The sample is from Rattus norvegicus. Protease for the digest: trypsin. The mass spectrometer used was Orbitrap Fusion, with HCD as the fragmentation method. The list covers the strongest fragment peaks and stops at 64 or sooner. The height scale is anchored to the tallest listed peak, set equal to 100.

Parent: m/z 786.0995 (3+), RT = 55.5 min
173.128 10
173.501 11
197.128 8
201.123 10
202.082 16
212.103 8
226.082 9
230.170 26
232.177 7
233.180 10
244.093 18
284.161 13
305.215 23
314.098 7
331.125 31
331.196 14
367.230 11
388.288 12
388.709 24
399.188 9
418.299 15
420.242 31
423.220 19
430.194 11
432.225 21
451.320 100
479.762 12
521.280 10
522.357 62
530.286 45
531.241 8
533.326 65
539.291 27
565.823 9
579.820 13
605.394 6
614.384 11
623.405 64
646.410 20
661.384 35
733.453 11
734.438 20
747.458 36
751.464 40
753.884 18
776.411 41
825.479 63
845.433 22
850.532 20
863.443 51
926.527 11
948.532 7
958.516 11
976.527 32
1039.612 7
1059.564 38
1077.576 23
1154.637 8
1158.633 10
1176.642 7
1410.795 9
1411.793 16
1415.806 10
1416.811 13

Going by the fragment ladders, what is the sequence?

The precursor at m/z 786.0995, charge 3+, has a neutral mass of 2355.277 Da.

y ions read from the C-terminal end; the starting point is water plus a proton (19.018):
y1 451.320: +432.302 = K(+304.21)
y2 522.357: +71.037 = A
y3 623.405: +101.048 = T
y4 751.464: +128.059 = Q
y5 850.532: +99.068 = V
From the final y ion to the whole peptide (MH+): 1505.75 = an unassigned stretch

b series, N-terminal end first, starting from the mass of a proton (1.007):
b1 420.242: +419.235 = D with the terminal +304.21
b2 533.326: +113.084 = L/I
b3 661.384: +128.058 = Q
b4 776.411: +115.027 = D
b5 863.443: +87.032 = S
b6 976.527: +113.084 = L/I
b7 1077.576: +101.049 = T
b8 1176.642: +99.066 = V

The complement of y 850.532 lies 330.12 from b 1176.642: an unassigned stretch

Putting the steps together: (+304.21)-DLQDSLTV{330.12}VQTAK(+304.21). This is not a full sequence. I and L are not distinguished.

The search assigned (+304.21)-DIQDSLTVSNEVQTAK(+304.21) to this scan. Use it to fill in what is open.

330.12 = SNE (calculated 330.118)
Calculated mass 2355.278 Da; observed 2355.277 Da.

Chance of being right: 0.99
Annotated peaks: int. SL-CO 173.128, int. SL 201.123, int. SN 202.082, int. QD 244.093, tag ion 305.215, int. QDS 331.125, y4-H2O++ 367.230, b1 420.242, int. VSNE 430.194, y1 451.320, y2 522.357, b2 533.326, y3-H2O 605.394, y3 623.405, b3 661.384, y4-H2O 733.453, y4-NH3 734.438, y4 751.464, b4 776.411, b5-H2O 845.433, y5 850.532, b5 863.443, a6 948.532, b6-H2O 958.516, b6 976.527, b7-H2O 1059.564, b7 1077.576, b8-H2O 1158.633, b8 1176.642